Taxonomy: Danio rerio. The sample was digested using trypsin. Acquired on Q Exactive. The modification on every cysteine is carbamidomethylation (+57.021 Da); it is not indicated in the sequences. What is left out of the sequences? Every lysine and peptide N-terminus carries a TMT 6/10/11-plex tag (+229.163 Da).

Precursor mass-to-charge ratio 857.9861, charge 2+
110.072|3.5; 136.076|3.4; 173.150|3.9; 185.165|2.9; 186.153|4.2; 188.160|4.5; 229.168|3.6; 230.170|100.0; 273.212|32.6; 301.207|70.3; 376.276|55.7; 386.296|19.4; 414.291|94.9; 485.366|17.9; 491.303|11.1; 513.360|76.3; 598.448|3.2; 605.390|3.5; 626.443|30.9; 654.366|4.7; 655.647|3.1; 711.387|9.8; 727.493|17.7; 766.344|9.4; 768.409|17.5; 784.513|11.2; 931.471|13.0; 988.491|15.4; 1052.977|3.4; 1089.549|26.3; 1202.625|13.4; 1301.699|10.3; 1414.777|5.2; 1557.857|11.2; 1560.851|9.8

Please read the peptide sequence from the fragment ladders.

Taking the precursor at m/z 857.9861 with its charge of 2+, we get a neutral mass of 1713.958 Da.

In the y series, reading runs from the C-terminus and begins at water plus a proton (19.018):
y1 376.276: +357.258 = K(+229.16)
y2 491.303: +115.027 = D
y3 654.366: +163.063 = Y
y4 711.387: +57.021 = G
y5 768.409: +57.022 = G
y6 931.471: +163.062 = Y
y7 988.491: +57.020 = G
y8 1089.549: +101.058 = T
y9 1202.625: +113.076 = L/I
y10 1301.699: +99.074 = V
y11 1414.777: +113.078 = L/I
From the last y ion to the whole peptide (MH+): 300.19 = A with the terminal +229.16

b series, N-terminal residue first, counted from a proton (1.007):
b1 301.207: +300.200 = A with the terminal +229.16
b2 414.291: +113.084 = L/I
b3 513.360: +99.069 = V
b4 626.443: +113.083 = L/I
b5 727.493: +101.050 = T
b6 784.513: +57.020 = G

So the match is ALVLTGYGGYDK, and its mass works out to 1713.971 Da. The mass differences alone cannot distinguish L from I.

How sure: 0.99
Peak labels:
y1 +K: 376.276
y2 +D: 491.303
y3 +Y: 654.366
y4 +G: 711.387
y5 +G: 768.409
y6 +Y: 931.471
y7 +G: 988.491
y8 +T: 1089.549
y9 +L: 1202.625
y10 +V: 1301.699
y11 +L: 1414.777
b1 +A: 301.207
b2 +L: 414.291
b3 +V: 513.360
b4 +L: 626.443
b5 +T: 727.493
b6 +G: 784.513
a1: 273.212
a2: 386.296
a3: 485.366
a4: 598.448
immonium Y: 136.076
intact tag: 230.170